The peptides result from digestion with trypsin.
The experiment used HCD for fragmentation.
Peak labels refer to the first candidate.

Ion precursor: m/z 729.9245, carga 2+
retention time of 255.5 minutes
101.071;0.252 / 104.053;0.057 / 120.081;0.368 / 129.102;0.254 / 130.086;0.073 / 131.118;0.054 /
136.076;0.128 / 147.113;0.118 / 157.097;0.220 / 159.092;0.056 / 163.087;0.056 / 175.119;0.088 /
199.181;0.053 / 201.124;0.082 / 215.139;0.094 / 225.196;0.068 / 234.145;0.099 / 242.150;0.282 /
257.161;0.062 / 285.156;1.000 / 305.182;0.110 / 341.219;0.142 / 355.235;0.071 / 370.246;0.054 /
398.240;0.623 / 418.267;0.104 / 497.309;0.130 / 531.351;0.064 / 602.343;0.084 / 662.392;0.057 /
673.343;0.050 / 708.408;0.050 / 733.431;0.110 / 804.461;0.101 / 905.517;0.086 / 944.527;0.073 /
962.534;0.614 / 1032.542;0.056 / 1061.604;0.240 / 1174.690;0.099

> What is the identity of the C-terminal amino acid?
Lysine, written K.

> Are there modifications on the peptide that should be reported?
Yes, as follows: carbamylation on the N-terminus.

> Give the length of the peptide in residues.
14 amino acid residues.

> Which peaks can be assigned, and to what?
ion	m/z
immonium Q	101.071
immonium M	104.053
a_1	129.102
y_1-NH3	130.086
y_1	147.113
b_1	157.097
y_2	234.145
int. QL	242.150
a_2	257.161
b_2	285.156
y_3	305.182
int. QLV	341.219
a_3	370.246
b_3	398.240
y_4	418.267
b_4	497.309
y_5	531.351
y_6	662.392
b_7-H2O	708.408
y_7	733.431
y_8	804.461
y_9	905.517
y_10-H2O	944.527
y_10	962.534
y_11	1061.604
y_12	1174.690

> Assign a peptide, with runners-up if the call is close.
#1 [+43.0058]-LQLVGTAAMLLASK - 99%